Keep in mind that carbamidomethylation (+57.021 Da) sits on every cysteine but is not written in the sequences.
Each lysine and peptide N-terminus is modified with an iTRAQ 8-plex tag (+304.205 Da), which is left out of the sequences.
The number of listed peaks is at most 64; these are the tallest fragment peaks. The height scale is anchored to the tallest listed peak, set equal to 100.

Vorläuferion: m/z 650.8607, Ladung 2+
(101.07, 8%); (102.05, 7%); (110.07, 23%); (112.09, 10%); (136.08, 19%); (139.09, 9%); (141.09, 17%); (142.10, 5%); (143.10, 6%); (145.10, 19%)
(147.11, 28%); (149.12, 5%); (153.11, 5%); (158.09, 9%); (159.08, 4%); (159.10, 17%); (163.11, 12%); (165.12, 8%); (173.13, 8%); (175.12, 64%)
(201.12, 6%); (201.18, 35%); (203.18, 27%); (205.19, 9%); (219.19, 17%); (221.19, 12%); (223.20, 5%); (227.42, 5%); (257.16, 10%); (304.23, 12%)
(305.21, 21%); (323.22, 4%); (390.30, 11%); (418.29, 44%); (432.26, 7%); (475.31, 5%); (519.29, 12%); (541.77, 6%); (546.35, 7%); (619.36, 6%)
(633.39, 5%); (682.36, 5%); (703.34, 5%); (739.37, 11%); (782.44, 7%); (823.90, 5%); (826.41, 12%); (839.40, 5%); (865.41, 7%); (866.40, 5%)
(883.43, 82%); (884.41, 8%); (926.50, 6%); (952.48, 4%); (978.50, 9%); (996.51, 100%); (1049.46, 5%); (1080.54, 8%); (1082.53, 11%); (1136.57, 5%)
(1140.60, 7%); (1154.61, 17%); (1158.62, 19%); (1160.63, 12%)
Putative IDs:
- IGSGYSGTVR [0.99]
Modified residues: only the fixed ones
Formula: C49[13C]7H93N16[15N]O18
Calculated mass: 1299.7090 Da
Precursor mass error: -1.6 ppm
Matched intensity: 37%
Bond coverage: 8 of 9
Measured neutral mass: 1299.707 Da
Residues the ladder does not order: T8-V9
Peak identities: 112.09 imm(R-NH3); 136.08 imm(Y); 158.09 y1-NH3; 175.12 y1; 257.16 y2-NH3; 390.30 a1; 418.29 b1; 432.26 y4; 475.31 b2; 519.29 y5; 619.36 b4; 682.36 y6; 739.37 y7; 782.44 b5; 826.41 y8; 865.41 y9-H2O; 866.40 y9-NH3; 883.43 y9; 926.50 b7

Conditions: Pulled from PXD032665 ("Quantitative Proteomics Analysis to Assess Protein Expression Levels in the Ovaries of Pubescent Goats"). Taxonomy: Capra hircus. Sample conditions: strain: Anhui white goat; material: ovary; itraq mix: prepubertal and pubertal ovaries. Proteins were proteolysed with trypsin. MS/MS acquired on Q Exactive HF.